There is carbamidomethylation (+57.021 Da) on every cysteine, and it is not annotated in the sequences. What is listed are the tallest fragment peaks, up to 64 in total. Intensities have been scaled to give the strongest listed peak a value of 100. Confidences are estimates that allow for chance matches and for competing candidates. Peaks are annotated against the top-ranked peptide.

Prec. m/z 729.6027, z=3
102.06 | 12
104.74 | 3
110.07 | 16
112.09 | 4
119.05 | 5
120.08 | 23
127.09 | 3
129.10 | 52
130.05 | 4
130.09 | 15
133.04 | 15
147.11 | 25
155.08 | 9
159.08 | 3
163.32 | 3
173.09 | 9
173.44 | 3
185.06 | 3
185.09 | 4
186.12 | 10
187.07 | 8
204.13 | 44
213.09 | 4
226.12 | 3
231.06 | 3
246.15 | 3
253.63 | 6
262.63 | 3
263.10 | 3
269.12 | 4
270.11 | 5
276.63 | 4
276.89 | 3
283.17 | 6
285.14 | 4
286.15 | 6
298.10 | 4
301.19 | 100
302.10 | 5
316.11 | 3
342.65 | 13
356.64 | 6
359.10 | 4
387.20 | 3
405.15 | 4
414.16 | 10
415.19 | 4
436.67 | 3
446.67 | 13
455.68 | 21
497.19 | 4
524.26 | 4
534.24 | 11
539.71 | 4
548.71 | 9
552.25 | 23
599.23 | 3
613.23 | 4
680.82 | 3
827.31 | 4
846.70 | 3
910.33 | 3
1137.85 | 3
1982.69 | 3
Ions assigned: 147.11 = y1, 204.13 = y2, 301.19 = y3, 286.15 = b2, 415.19 = b3, 552.25 = b4, 276.63 = b4++, 356.64 = b5++, 827.31 = b6, 414.16 = b6++, 129.10 = y1-H2O, 130.09 = y1-NH3, 186.12 = y2-H2O, 283.17 = y3-H2O, 269.12 = b2-NH3, 534.24 = b4-H2O, 405.15 = b6-H2O++, 455.68 = b7-H3PO4++, 548.71 = b9-H3PO4++, 613.23 = b10-H3PO4++, 102.06 = a1, 387.20 = a3, 524.26 = a4, 127.09 = PG-CO internal, 155.08 = PG internal, 159.08 = EG-CO internal, 185.09 = DP-CO internal, 187.07 = EG internal, 213.09 = DP internal, 231.06 = DD internal, 263.10 = DF internal, 270.11 = DPG internal, 298.10 = EGE-H2O internal, 302.10 = ADD internal, 316.11 = EGE internal, 110.07 = immonium H, 112.09 = immonium R-NH3, 120.08 = immonium F, 133.04 = immonium C(cam)
Sequence: EREHCDT[Phospho]EGEADDFDPGK [99%]
Mods: phosphorylation on T7; Calculated monoisotopic mass: 2185.7896 Da; Mass error: -1.5 ppm; Intensity explained: 82%; From protein: Bromodomain-containing protein 9 (BRD9, Q9H8M2); Residues: 97-114; Taxon: Homo sapiens; Order not fixed by the main ion series: E1-R2, T7-D15

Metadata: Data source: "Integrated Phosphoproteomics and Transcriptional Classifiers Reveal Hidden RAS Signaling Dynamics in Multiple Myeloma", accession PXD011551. This one is from Homo sapiens. Conditions of this sample: health: multiple myeloma; strain: MM.1S; extract: phosphopeptide enrichment (Fe3+-IMAC). Protease: trypsin. Fragmentation was carried out by HCD, with Q Exactive Plus as the instrument.